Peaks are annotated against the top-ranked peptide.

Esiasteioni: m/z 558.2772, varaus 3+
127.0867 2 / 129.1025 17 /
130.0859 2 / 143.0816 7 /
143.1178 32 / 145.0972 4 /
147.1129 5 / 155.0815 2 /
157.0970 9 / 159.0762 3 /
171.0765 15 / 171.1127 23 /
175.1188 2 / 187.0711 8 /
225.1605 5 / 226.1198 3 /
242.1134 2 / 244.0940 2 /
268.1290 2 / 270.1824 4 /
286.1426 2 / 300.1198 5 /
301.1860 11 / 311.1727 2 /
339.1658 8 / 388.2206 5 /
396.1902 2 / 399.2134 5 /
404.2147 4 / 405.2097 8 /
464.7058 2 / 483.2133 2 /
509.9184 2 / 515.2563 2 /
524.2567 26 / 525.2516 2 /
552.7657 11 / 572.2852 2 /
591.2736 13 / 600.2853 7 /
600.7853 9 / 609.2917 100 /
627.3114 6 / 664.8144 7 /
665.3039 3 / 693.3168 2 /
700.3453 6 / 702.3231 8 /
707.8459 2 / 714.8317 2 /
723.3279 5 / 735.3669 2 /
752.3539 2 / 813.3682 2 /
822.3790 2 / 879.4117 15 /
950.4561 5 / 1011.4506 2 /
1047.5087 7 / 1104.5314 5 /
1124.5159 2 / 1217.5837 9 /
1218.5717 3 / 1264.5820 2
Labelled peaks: none made
Best candidate: none found

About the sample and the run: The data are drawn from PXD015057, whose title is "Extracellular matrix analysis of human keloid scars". In terms of species, the sample is from Homo sapiens. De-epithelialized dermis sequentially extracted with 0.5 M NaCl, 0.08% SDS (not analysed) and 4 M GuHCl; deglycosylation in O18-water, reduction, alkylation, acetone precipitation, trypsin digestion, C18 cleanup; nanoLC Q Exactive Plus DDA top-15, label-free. The proteins had been digested by trypsin.